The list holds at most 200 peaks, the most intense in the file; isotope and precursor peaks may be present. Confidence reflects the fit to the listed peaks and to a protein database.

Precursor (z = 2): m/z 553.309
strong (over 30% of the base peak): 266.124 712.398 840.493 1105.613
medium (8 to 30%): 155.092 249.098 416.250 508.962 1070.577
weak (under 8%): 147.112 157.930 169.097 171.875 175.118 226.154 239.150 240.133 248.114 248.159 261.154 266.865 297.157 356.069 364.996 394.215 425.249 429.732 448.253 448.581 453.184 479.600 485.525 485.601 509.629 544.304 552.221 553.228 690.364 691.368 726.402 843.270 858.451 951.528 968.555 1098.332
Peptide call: HQKPAGAPATK - 0.99
PTMs: none
Backbone bonds with an ion: 7 of 10
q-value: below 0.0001
Protein match: Signal recognition particle subunit SRP72 (SRP72, O76094)
Precursor neutral mass: 1104.603 Da
Stretches of unproven order: P4-A5, G6-A7, P8-A9
Fragment annotation:
m/z 147.112: y(1) +K
m/z 248.159: y(2) +T
m/z 416.250: y(4) +PA
m/z 544.304: y(6) +GA
m/z 712.398: y(8) +PA
m/z 840.493: y(9) +K
m/z 968.555: y(10) +Q
m/z 266.124: b(2) +HQ
m/z 394.215: b(3) +K
m/z 690.364: b(7)
m/z 858.451: b(9) +PA
m/z 429.732: b(9)++
m/z 951.528: y(10)-NH3
m/z 248.114: b(2)-H2O
m/z 249.098: b(2)-NH3
m/z 1105.613: parent
m/z 169.097: int(PA)
m/z 226.154: int(KP)
m/z 240.133: int(APA)
m/z 297.157: int(PAGA)
m/z 425.249: int(QKPA)

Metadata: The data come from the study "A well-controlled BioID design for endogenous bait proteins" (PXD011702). Derived from Homo sapiens. Sample details: strain: HCT116; material: cells; treatment: doxorubicin and biotin; dose: doxorubicin 1 µM; biotin 50 µM; time: 24 h; medium: McCoy's 5A with dialyzed FBS; extract: streptavidin enrichment of biotinylated proteins. The proteins underwent trypsin digestion. The instrument in this experiment was Q Exactive. Peaks come from MaxQuant's processed lists, in which most multiply charged fragments are given as 1+.